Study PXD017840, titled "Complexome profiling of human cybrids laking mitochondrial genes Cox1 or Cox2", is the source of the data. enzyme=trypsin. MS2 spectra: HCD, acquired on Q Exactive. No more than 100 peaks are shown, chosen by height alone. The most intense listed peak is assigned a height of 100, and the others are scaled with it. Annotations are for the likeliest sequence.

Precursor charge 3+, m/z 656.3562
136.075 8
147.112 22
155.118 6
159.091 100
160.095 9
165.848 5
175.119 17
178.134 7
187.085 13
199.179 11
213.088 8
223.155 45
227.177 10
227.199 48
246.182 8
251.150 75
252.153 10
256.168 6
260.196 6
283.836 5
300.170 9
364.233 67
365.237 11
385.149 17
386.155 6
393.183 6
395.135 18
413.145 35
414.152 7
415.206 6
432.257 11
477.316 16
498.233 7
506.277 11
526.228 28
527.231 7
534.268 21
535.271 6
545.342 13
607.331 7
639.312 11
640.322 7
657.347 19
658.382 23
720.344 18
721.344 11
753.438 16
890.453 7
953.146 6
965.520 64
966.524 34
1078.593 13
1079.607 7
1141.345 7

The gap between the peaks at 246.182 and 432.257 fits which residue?
It works out to 186.075, which fits tryptophan (W) (residue mass 186.079).

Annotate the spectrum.
  147.112 y1
  246.182 y2
  432.257 y3
  545.342 y4
  753.438 y6
  965.520 y8
  1078.593 y9
  413.145 b3
  526.228 b4
  639.312 b5
  395.135 b3-H2O
  385.149 a3
  498.233 a4
  199.179 internal LI-CO
  213.088 internal PD
  223.155 internal LH-CO
  227.177 internal LI
  251.150 internal LH
  300.170 internal WL
  364.233 internal ILH
  477.316 internal LILH
  534.268 internal PDAHL
  720.344 internal PDAHLW
  159.091 imm. W
  160.095 imm. W+i
  252.153 internal LH+i
  365.237 internal ILH+i
  386.155 a3+i
  414.152 b3+i
  527.231 b4+i
  535.271 internal PDAHL+i
  721.344 internal PDAHLW+i
  966.524 y8+i

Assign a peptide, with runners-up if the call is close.
[-17.0265]-QDWLILHIPDAHLWVK
Posterior probability: 99%

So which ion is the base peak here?
Peak at m/z 159.091, assigned imm. W: the immonium ion of tryptophan.

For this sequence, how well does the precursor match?
The deviation from the calculated m/z of 656.3561 is +0.1 ppm.

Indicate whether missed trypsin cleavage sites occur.
Zero missed sites.

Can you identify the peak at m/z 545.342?
The signal at m/z 545.342 corresponds to y4, namely the last 4 residues (LWVK), charge 1+.